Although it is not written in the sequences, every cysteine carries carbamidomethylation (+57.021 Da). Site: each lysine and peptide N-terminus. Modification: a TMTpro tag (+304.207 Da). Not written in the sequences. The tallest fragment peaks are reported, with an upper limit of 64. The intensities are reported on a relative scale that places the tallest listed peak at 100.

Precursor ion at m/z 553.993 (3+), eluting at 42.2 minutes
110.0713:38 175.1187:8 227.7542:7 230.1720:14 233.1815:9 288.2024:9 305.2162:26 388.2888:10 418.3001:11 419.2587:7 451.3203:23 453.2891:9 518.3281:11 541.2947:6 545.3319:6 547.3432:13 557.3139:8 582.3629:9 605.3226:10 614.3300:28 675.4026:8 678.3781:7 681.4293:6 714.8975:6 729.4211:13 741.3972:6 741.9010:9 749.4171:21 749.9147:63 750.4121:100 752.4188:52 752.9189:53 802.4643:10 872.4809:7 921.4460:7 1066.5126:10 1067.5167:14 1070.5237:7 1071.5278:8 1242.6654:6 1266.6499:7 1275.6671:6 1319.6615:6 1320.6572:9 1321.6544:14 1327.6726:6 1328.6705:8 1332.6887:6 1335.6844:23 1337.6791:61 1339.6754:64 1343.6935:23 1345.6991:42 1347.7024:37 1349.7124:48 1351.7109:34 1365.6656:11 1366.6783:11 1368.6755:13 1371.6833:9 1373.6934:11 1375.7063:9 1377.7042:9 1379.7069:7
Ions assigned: no ion series assigned
Peptide: unidentified

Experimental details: The sample was prepared from Homo sapiens. Experimental condition: material: cells. The digesting enzyme was trypsin. Method used for fragmentation: HCD.